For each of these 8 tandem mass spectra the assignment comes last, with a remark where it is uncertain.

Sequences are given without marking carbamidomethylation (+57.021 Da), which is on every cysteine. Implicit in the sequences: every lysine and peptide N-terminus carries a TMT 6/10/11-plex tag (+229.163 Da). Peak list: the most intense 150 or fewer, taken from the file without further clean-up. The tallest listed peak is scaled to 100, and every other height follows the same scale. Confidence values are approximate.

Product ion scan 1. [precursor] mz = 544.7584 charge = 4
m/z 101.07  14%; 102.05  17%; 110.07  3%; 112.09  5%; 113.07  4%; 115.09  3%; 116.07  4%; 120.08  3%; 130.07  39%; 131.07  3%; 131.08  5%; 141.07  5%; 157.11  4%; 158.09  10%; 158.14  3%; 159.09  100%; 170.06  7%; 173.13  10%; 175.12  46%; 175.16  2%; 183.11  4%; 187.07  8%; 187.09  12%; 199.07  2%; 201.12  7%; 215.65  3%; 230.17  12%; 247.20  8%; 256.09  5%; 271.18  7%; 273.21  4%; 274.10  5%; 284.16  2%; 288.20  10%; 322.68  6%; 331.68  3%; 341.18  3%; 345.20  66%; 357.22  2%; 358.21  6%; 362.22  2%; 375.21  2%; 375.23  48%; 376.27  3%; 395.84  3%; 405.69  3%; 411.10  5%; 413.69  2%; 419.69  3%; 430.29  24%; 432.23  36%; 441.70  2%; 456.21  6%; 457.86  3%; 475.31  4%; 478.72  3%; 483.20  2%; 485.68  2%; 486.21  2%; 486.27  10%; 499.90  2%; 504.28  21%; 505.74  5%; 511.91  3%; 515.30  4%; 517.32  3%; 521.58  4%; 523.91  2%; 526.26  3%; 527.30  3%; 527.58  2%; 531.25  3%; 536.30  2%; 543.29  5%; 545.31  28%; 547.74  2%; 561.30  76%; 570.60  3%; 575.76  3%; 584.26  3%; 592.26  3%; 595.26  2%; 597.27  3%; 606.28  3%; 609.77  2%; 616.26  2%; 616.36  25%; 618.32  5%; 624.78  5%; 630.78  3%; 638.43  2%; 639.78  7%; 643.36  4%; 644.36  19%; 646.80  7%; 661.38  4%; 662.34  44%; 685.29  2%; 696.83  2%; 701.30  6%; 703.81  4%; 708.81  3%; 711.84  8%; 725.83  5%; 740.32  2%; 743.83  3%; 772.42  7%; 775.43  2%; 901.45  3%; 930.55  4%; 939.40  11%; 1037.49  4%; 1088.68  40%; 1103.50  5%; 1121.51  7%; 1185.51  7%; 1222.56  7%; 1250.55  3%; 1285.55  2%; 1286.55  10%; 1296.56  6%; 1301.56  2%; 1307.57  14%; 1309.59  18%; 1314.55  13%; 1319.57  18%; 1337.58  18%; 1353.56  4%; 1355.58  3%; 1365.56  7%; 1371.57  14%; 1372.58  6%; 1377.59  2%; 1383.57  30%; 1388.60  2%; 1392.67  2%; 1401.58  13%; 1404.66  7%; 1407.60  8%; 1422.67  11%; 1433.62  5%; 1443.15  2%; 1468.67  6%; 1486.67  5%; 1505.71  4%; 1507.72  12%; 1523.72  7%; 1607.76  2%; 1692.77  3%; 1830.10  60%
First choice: DIWQEVM[+15.9949]ESLTGESLR with a calcium ion in place of two protons (+37.947 Da) (unlocalised)
Confidence: fairly confident, 90%
Annotated peaks:
101.07	Imm-Q
102.05	Imm-E
112.09	Imm-R-NH3
157.11	y1-H2O
158.09	y1-NH3
159.09	Imm-W
173.13	internal SL-CO
175.12	y1
183.11	internal SL-H2O
187.07	internal GE
201.12	internal SL
230.17	cleaved tag
256.09	internal GES-H2O
271.18	y2-NH3
274.10	internal GES
288.20	y2
331.68	y6(2+)
345.20	b1
357.22	y3-H2O
358.21	y3-NH3
375.23	y3
430.29	a2
486.27	y4-H2O
504.28	y4
561.30	y5
616.36	a3
644.36	b3
662.34	y6
772.42	b4
775.43	y7
939.40	b5
1121.51	y10-NH3
1185.51	b7
1250.55	b8-CH4SO
1286.55	a8
1314.55	b8
1337.58	b9-CH4SO
1383.57	b9-H2O
1401.58	b9

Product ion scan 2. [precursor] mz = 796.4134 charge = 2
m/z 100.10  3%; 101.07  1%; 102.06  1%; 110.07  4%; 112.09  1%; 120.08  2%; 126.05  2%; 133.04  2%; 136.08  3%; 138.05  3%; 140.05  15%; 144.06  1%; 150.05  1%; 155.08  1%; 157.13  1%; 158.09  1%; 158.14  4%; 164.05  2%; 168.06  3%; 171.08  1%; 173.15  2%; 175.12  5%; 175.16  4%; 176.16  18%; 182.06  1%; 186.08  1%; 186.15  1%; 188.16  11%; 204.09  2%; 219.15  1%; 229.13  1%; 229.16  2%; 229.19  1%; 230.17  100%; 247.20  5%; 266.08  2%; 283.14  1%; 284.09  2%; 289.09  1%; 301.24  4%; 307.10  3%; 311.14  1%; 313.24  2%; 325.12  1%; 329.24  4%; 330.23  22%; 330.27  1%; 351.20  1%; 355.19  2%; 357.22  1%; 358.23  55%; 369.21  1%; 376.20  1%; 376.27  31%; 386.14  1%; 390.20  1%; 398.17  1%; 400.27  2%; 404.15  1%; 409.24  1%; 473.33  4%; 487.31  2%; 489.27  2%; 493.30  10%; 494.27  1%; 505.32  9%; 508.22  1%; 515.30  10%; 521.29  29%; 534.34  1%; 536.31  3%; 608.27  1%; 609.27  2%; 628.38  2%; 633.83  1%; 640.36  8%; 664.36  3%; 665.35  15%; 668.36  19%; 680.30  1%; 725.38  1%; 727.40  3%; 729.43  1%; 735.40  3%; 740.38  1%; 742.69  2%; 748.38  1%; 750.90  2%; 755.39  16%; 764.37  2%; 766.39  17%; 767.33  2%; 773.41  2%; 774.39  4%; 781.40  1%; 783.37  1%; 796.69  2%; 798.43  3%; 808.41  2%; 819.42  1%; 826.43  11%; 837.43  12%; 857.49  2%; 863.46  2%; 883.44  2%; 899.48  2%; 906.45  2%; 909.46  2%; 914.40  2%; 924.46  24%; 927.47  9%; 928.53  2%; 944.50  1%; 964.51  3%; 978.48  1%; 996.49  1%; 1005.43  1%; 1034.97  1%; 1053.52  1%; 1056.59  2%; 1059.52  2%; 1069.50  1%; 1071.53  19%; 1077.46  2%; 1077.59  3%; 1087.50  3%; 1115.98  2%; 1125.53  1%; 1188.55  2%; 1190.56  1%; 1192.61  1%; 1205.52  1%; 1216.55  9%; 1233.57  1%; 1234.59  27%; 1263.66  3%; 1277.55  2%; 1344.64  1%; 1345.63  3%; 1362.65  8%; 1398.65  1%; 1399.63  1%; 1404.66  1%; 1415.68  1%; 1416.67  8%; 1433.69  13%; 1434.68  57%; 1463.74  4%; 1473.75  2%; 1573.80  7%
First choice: QYFSATCEK
Confidence: confident, 99%
Modified residues: only the fixed ones; Matched intensity: 59%; Cleavages seen: 8 of 8
Annotated peaks:
101.07	Imm-Q
102.06	Imm-E
120.08	Imm-F
133.04	Imm-C(cam)
136.08	Imm-Y
230.17	cleaved tag
283.14	internal YF-CO
311.14	internal YF
330.23	a1
358.23	b1
376.27	y1
398.17	internal YFS
487.31	y2-H2O
493.30	a2
505.32	y2
521.29	b2
640.36	a3
665.35	y3
668.36	b3
727.40	a4
748.38	y4-H2O
755.39	b4
766.39	y4
798.43	a5
808.41	b5-H2O
819.42	y5-H2O
826.43	b5
837.43	y5
899.48	a6
906.45	y6-H2O
909.46	b6-H2O
924.46	y6
927.47	b6
1053.52	y7-H2O
1069.50	b7-H2O
1071.53	y7
1087.50	b7
1188.55	a8
1216.55	b8
1234.59	y8

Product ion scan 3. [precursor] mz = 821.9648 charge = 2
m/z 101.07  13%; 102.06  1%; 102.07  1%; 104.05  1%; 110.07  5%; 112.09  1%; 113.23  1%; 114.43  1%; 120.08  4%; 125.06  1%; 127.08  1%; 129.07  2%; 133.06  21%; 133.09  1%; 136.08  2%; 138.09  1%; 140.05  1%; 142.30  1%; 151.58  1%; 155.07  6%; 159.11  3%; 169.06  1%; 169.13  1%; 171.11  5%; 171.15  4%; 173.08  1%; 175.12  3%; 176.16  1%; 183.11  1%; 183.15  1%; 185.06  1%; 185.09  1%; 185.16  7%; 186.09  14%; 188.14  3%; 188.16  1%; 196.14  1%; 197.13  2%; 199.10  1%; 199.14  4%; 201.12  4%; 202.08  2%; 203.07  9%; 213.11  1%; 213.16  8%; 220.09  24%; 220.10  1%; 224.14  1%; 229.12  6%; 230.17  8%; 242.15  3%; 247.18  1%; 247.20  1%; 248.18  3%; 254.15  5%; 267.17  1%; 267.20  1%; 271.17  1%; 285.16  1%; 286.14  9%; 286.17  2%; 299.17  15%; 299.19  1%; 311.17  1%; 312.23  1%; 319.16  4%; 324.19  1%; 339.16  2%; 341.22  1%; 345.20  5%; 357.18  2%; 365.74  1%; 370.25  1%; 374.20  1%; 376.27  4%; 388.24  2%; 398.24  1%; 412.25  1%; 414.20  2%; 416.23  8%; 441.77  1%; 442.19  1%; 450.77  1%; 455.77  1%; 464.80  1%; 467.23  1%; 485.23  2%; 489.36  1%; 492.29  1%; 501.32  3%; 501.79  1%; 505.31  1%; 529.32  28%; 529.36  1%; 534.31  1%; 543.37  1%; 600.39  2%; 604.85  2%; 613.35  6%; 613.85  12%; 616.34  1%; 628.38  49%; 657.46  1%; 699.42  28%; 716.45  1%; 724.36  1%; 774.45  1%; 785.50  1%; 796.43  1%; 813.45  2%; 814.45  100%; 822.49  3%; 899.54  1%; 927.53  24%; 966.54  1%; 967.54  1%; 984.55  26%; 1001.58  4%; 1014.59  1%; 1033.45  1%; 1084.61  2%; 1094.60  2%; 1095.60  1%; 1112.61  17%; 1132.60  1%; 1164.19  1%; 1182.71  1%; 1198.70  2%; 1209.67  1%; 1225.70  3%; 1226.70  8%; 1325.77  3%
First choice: DALVADLGQLVVSN
Confidence: confident, 99%
Modified residues: only the fixed ones; Matched intensity: 78%; Cleavages seen: 13 of 13
Annotated peaks:
101.07	Imm-Q
102.07	Imm-Q M+1
133.06	y1
171.11	internal VA
171.15	internal VV-CO
185.16	internal LV-CO
186.09	internal GQ
199.14	internal VV
201.12	internal DL-CO
202.08	y2-H2O
203.07	y2-NH3
213.16	internal LV
220.09	y2
229.12	internal DL
230.17	cleaved tag
242.15	internal QL
286.14	internal VAD
286.17	internal VVS
299.17	internal LGQ
312.23	internal LVV
319.16	y3
341.22	internal QLV
345.20	b1
357.18	internal ADLG
388.24	a2
398.24	internal GQLV
412.25	internal LGQL
414.20	internal DLGQ
416.23	b2
501.32	a3
529.32	b3
600.39	a4
628.38	b4
699.42	b5
796.43	b6-H2O
813.45	precursor-NH3(2+)
814.45	b6
899.54	a7
927.53	b7
966.54	b8-H2O
967.54	b8-H2O M+1
984.55	b8
1084.61	a9
1094.60	b9-H2O
1095.60	b9-H2O M+1
1112.61	b9
1225.70	b10

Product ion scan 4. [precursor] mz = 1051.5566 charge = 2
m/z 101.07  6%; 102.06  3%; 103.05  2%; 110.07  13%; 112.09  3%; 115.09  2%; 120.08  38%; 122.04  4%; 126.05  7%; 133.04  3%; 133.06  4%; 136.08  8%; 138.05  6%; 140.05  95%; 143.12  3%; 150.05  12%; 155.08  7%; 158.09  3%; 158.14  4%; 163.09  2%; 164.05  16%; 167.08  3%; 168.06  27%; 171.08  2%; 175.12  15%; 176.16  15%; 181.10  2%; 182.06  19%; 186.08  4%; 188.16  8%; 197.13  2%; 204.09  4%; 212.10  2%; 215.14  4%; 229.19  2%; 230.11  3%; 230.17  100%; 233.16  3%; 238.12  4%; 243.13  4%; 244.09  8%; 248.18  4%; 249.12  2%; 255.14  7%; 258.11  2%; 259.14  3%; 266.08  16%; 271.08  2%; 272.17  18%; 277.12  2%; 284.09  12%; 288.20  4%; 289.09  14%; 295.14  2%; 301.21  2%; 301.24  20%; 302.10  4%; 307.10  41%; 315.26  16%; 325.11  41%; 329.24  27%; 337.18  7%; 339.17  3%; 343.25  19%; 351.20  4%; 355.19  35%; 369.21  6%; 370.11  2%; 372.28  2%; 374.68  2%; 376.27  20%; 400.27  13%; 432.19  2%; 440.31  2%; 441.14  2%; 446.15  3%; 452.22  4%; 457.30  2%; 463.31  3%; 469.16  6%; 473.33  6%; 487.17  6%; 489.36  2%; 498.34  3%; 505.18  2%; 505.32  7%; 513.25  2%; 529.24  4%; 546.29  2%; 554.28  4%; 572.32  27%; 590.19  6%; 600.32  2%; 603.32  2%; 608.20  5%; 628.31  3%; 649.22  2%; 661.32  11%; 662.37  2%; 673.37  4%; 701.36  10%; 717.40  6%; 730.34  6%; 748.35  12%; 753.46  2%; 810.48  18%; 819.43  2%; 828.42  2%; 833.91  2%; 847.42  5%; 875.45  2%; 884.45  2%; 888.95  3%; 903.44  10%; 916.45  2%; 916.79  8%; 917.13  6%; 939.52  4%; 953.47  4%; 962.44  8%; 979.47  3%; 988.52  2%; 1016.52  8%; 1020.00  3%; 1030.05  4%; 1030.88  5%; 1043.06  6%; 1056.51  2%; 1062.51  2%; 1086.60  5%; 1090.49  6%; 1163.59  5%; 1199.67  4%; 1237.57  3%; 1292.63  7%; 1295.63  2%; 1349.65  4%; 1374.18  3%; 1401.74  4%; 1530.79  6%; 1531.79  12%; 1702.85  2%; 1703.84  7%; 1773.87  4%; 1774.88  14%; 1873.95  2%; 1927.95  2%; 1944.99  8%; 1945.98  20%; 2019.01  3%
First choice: VAGDEW[+15.9949]LFEGPGTLIPR
Confidence: fairly confident, 90%
Modified residues: oxidation on W6; Matched intensity: 34%; Cleavages seen: 13 of 16
Annotated peaks:
102.06	Imm-E
112.09	Imm-R-NH3
120.08	Imm-F
158.09	y1-NH3
175.12	y1
212.10	internal GPG
230.17	cleaved tag
244.09	internal AGD
255.14	y2-NH3
272.17	y2
284.09	internal GDE-H2O
301.24	a1
302.10	internal GDE
329.24	b1
369.21	internal PGTL
372.28	a2
400.27	b2
457.30	b3
498.34	y4
572.32	b4
673.37	a5
701.36	b5
753.46	y7
810.48	y8
875.45	a6
903.44	b6
939.52	y9
988.52	a7
1016.52	b7
1086.60	y10
1163.59	b8
1199.67	y11
1292.63	b9
1349.65	b10
1401.74	y12
1530.79	y13
1702.85	y15
1773.87	y16

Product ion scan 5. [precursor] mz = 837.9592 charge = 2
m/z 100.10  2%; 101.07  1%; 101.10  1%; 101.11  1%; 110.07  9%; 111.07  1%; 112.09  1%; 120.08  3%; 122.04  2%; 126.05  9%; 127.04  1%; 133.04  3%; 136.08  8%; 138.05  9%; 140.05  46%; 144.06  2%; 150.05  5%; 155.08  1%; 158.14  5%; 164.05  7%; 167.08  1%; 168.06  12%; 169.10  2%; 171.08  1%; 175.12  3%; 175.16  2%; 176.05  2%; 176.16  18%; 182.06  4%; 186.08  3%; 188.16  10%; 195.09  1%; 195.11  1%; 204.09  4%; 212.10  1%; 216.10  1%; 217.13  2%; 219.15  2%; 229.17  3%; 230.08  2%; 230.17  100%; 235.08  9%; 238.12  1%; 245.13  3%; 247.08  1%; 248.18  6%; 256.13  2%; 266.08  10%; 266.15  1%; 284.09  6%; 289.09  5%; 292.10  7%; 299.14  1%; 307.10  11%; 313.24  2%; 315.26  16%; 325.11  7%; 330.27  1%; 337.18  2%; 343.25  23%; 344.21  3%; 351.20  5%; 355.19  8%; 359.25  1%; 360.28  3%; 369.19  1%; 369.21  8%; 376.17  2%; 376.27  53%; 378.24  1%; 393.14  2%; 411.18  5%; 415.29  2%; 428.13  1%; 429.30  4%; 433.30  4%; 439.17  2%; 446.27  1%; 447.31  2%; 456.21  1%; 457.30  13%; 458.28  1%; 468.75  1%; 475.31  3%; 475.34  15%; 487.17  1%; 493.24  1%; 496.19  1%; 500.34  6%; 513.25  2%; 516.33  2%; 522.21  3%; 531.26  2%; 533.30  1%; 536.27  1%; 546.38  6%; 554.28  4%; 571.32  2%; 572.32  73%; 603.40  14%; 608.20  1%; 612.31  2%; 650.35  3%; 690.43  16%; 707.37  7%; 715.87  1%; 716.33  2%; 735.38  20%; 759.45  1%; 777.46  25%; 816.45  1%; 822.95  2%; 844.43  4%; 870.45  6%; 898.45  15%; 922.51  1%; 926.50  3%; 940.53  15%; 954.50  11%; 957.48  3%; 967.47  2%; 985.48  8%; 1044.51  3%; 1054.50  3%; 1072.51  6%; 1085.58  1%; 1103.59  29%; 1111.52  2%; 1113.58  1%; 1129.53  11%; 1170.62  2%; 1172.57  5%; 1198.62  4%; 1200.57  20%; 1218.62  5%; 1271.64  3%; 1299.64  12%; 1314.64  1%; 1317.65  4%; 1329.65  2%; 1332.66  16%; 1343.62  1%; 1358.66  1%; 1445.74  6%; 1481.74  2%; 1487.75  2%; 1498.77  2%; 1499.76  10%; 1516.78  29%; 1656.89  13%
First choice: LNDYYSSGAVK
Confidence: leaning, 75%
Annotated peaks:
136.08	Imm-Y
216.10	internal SGA
230.08	internal ND
230.17	cleaved tag
315.26	a1
343.25	b1
359.25	y1-NH3
376.27	y1
393.14	internal NDY
429.30	a2
457.30	b2
475.34	y2
546.38	y3
572.32	b3
603.40	y4
690.43	y5
735.38	b4
759.45	y6-H2O
777.46	y6
870.45	a5
898.45	b5
922.51	y7-H2O
940.53	y7
957.48	a6
967.47	b6-H2O
985.48	b6
1044.51	a7
1054.50	b7-H2O
1072.51	b7
1085.58	y8-H2O
1103.59	y8
1111.52	b8-H2O
1129.53	b8
1172.57	a9
1200.57	b9
1218.62	y9
1271.64	a10
1299.64	b10
1314.64	y10-H2O
1332.66	y10

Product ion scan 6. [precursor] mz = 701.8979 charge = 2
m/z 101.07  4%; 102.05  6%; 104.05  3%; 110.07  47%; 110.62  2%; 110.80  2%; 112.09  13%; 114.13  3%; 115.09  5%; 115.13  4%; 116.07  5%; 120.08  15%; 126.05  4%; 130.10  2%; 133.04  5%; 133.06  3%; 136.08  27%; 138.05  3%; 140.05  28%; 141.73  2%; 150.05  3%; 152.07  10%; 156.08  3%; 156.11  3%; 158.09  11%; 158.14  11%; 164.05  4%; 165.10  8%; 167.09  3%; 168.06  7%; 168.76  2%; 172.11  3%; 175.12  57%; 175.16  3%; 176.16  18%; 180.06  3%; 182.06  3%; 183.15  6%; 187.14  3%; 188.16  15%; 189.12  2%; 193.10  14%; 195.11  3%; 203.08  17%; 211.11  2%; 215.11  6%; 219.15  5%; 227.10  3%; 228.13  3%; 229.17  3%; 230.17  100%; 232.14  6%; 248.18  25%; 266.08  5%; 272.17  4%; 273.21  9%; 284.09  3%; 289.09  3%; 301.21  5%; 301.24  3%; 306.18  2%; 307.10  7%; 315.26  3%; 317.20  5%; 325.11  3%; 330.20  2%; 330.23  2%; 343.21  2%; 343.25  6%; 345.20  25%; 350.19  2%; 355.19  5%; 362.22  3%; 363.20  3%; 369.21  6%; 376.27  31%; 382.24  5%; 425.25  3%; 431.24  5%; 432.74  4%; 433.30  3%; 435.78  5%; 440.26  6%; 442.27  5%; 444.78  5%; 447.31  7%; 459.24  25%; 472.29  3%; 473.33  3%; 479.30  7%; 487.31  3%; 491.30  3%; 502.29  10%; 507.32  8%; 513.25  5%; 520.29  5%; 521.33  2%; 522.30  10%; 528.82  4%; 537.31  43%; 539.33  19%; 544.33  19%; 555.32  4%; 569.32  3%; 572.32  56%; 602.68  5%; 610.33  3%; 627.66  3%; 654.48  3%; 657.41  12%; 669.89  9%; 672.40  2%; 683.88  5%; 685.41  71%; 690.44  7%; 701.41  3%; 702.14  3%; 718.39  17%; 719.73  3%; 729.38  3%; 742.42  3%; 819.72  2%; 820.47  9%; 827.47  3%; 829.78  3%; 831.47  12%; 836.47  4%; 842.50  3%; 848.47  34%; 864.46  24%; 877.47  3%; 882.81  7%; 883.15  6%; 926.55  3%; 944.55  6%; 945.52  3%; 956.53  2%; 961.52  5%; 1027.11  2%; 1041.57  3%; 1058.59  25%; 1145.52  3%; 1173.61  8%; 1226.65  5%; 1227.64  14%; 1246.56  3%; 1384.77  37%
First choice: DNLIYP[+15.9949]PIGR
Confidence: doubtful, 30%
Annotated peaks:
112.09	Imm-R-NH3
136.08	Imm-Y
158.09	y1-NH3
175.12	y1
215.11	y2-NH3
230.17	cleaved tag
232.14	y2
317.20	a1
345.20	b1
425.25	y4-NH3
431.24	a2
442.27	y4
459.24	b2
544.33	a3
555.32	y5
572.32	b3
657.41	a4
685.41	b4
718.39	y6
820.47	a5
831.47	y7
848.47	b5
944.55	y8
961.52	b6
1041.57	y9-NH3
1058.59	y9

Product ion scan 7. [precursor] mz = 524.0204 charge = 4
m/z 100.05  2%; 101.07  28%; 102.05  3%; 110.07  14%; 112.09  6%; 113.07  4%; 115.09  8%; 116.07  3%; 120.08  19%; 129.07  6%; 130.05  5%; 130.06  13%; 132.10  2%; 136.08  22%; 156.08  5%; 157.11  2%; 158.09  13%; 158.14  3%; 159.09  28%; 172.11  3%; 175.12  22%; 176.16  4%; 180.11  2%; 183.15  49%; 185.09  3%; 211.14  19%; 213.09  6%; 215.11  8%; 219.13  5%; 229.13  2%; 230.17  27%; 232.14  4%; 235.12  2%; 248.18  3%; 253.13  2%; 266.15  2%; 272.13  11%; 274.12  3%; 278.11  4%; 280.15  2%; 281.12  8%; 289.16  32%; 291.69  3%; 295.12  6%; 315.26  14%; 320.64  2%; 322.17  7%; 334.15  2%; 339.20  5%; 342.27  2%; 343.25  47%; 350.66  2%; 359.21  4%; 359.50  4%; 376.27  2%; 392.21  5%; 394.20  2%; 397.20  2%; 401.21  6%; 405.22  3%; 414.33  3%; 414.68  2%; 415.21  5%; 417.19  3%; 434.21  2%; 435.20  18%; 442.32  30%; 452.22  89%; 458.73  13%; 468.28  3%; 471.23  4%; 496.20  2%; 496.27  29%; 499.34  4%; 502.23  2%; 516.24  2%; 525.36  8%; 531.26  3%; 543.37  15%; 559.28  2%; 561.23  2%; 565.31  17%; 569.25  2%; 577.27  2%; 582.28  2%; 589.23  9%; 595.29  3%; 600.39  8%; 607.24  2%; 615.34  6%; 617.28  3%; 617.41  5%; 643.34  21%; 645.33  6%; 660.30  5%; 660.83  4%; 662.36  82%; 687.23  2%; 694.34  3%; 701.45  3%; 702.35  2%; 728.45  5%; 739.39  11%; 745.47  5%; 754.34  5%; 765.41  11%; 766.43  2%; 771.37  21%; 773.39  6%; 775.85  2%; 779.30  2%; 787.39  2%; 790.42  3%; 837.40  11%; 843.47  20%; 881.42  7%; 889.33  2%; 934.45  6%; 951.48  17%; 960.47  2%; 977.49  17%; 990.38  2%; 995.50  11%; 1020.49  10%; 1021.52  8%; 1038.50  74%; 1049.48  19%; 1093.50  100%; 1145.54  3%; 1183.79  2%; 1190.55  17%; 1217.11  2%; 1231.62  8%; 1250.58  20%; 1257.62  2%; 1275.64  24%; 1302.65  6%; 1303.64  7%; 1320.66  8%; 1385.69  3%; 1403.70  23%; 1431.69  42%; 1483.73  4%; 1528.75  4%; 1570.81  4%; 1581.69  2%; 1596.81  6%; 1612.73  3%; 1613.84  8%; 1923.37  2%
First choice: IVTGQDPDPLQPIYGGR, carrying a potassium ion in place of a proton (+37.956 Da) at an undetermined site
Confidence: fairly confident, 90%
Annotated peaks:
101.07	Imm-Q
112.09	Imm-R-NH3
136.08	Imm-Y
157.11	y1-H2O
158.09	y1-NH3
175.12	y1
183.15	internal PL-CO
185.09	internal DP-CO
211.14	internal PL
213.09	internal DP
215.11	y2-NH3
230.17	cleaved tag
232.14	y2
272.13	y3-NH3
278.11	internal YGG
289.16	y3
315.26	a1
339.20	internal PLQ
343.25	b1
414.33	a2
434.21	y4-H2O
435.20	y4-NH3
442.32	b2
452.22	y4
543.37	b3
565.31	y5
577.27	y10(2+)
600.39	b4
617.28	y11-NH3(2+)
645.33	y6-NH3
662.36	y6
728.45	b5
773.39	y7-NH3
775.85	y14(2+)
790.42	y7
843.47	b6
1093.50	b8
1190.55	b9
1250.58	y11
1303.64	b10
1403.70	a11
1431.69	b11
1528.75	b12

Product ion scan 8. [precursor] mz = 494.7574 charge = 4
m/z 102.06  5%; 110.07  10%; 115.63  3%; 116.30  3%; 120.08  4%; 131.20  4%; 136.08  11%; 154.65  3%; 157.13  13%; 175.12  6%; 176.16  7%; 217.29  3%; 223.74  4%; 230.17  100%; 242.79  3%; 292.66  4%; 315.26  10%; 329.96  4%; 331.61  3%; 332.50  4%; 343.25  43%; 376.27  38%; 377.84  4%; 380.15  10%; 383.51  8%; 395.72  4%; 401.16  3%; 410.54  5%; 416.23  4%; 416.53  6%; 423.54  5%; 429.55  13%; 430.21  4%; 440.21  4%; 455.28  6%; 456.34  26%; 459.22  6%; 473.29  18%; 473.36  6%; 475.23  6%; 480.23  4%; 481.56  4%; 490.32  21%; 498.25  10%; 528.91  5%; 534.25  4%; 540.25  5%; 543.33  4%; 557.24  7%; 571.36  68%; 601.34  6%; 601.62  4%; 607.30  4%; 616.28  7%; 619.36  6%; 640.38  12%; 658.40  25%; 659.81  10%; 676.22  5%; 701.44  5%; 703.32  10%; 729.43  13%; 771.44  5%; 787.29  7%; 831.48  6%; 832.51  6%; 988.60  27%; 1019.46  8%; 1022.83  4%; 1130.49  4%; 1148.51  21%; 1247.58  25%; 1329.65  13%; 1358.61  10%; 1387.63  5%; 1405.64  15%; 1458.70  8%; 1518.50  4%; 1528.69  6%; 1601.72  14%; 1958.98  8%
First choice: LLDSAVEYAQENK and a calcium ion in place of two protons (+37.947 Da), position not fixed by the fragments
Confidence: fairly confident, 90%
Annotated peaks:
102.06	Imm-E
136.08	Imm-Y
230.17	cleaved tag
315.26	a1
343.25	b1
376.27	y1
456.34	b2
473.29	y2-NH3
490.32	y2
571.36	b3
601.34	y3-H2O
619.36	y3
640.38	b4-H2O
658.40	b4
659.81	y9(2+)
701.44	a5
703.32	y10(2+)
729.43	b5
1130.49	y7-H2O
1148.51	y7
1247.58	y8
1387.63	y10-H2O
1405.64	y10

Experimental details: This sample is of Nematostella vectensis origin. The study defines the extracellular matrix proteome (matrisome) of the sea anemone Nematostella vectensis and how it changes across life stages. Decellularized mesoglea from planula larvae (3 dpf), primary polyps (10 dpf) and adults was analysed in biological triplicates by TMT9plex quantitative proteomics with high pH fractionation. Digestion was done with trypsin. Which instrument? Q Exactive.